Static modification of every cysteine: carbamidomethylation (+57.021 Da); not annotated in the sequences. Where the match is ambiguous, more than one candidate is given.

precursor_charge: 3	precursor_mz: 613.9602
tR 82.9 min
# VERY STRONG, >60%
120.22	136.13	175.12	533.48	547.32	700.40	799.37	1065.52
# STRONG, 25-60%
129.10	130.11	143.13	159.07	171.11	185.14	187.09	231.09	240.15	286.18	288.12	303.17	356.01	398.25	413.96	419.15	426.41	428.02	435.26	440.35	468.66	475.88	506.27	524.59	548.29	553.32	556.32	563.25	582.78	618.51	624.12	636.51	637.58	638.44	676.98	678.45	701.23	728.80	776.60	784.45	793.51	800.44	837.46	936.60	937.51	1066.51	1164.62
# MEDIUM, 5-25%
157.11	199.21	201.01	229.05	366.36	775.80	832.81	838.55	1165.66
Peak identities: 175.12 [y1] | 636.51 [y5] | 799.37 [y6] | 936.60 [y7] | 1065.52 [y8] | 533.48 [y8(2+)] | 356.01 [y8(3+)] | 1164.62 [y9] | 582.78 [y9(2+)] | 775.80 [y13(2+)] | 143.13 [b2] | 157.11 [y1-18] | 229.05 [y2-17] | 506.27 [y4-17] | 120.22 [imm F] | 136.13 [imm Y] | 800.44 [y6 isotope] | 1066.51 [y8 isotope] | 1165.66 [y9 isotope]
Interpretation: AAFGDDVVEHYLNYAR
Reliability: 90%
Close rivals: nothing close
Error: +0.0 ppm
Bonds covered: 8 of 15
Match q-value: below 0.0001
Protein match: Gamma-glutamylisopropylamide synthetase (MSMEG_2595, A0QVJ4)
Protein positions: 420-435
Organism: Mycolicibacterium smegmatis
Stretches of unproven order: G4-V7, L12-A15

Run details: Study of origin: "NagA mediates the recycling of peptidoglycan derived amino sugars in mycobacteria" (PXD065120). Taxonomy: Mycolicibacterium smegmatis. Experimental condition: material: whole cells; medium: Middlebrook 7H9; time: mid-exponential phase (OD600 0.8); genotype: wild type. The digest was prepared with trypsin. Instrument | Orbitrap Fusion. Fragments were measured at unit resolution, so match them within 0.5 m/z.